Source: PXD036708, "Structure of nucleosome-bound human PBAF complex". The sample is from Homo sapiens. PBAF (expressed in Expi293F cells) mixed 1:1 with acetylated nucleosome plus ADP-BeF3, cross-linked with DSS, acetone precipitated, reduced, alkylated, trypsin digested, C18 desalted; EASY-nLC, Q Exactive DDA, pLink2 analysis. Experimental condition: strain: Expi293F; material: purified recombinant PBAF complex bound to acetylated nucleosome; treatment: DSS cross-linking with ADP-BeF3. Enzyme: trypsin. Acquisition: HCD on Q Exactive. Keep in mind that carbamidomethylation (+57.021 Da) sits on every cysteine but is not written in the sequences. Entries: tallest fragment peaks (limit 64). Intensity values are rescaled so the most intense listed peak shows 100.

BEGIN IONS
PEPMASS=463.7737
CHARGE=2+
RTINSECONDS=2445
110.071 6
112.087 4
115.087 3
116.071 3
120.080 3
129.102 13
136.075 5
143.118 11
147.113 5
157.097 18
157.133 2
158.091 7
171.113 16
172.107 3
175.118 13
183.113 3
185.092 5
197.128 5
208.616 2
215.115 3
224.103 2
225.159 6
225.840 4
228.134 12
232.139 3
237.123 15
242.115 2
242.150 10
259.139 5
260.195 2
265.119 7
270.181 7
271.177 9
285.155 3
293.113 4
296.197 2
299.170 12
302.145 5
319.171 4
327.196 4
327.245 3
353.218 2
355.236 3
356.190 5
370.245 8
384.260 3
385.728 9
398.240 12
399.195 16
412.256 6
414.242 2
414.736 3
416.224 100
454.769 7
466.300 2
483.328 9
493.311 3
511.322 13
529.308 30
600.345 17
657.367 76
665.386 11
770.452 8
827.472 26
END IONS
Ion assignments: 416.224 = y4 | 657.367 = y7 | 529.308 = y5 | 827.472 = y9 | 157.097 = b2 | 600.345 = y6 | 399.195 = y4-NH3 | 171.113 = GL internal | 175.118 = y1 | 511.322 = b6 | 129.102 = a2 | 228.134 = GLG internal | 299.170 = GLGA internal | 398.240 = b5 | 143.118 = GL-CO internal | 242.150 = LGA internal | 483.328 = a6 | 385.728 = y8++ | 370.245 = a5 | 770.452 = y8 | 270.181 = b3 | 454.769 = parent-H2O++ | 158.091 = y1-NH3 | 302.145 = y3-NH3 | 185.092 = PS internal | 319.171 = y3 | 112.087 = R-NH3 immonium | 215.115 = y2-NH3 | 355.236 = LGAI internal | 232.139 = y2 | 493.311 = b6-H2O | 414.242 = y9++ | 224.103 = PSG-H2O internal | 242.115 = PSG internal
Sequence: VGLGAIPSGR [near certain]
Modifications: none | Precursor mass error: -1.8 ppm | Intensity explained: 78% | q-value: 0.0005 | Protein match: PHD finger protein 10 (PHF10, Q8WUB8) | Position in protein: 463-472 | Organism: Homo sapiens | Peptide ends: one end was not made by the enzyme